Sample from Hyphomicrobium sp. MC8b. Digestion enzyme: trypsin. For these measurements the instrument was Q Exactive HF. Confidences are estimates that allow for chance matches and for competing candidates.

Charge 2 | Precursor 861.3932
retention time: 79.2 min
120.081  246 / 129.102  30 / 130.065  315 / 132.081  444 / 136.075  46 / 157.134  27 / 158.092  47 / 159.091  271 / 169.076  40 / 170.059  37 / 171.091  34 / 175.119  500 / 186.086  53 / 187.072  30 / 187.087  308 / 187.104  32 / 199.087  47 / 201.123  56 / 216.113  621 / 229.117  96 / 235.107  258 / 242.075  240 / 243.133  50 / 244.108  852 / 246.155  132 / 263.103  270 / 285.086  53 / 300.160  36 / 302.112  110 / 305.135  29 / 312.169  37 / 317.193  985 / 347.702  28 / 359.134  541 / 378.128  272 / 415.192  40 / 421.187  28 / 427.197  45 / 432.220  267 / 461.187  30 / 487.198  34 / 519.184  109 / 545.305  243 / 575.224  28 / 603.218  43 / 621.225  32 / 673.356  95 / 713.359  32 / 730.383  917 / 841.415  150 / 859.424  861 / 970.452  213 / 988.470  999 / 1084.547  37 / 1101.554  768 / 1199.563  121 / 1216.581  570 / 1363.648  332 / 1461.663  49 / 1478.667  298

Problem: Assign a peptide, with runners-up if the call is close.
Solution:
#1 GWDFDLEEGQLDAAR (99%)

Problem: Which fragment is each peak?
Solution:
* 175.12 = y1
* 246.16 = y2
* 317.19 = y3
* 432.22 = y4
* 545.31 = y5
* 673.36 = y6
* 730.38 = y7
* 859.42 = y8
* 988.47 = y9
* 1101.55 = y10
* 1216.58 = y11
* 1363.65 = y12
* 1478.67 = y13
* 244.11 = b2
* 359.13 = b3
* 621.23 = b5
* 158.09 = y1-NH3
* 415.19 = y4-NH3
* 713.36 = y7-NH3
* 841.42 = y8-H2O
* 970.45 = y9-H2O
* 1199.56 = y11-NH3
* 603.22 = b5-H2O
* 216.11 = a2
* 186.09 = int. GQ
* 187.07 = int. EG
* 201.12 = int. DL-CO
* 229.12 = int. DL
* 235.11 = int. DF-CO
* 243.13 = int. LE
* 263.10 = int. DF
* 302.11 = int. WD
* 378.13 = int. DFD
* 120.08 = F immonium
* 159.09 = W immonium

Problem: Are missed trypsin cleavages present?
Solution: Missed sites: 0.

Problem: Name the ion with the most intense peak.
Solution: Identity of m/z 988.470: y9 - the last 9 residues (EEGQLDAAR), charge 1+.

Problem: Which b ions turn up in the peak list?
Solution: b2, b3 and b5.

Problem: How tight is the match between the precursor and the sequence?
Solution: With a calculated m/z of 861.3919, the error comes to +1.5 ppm.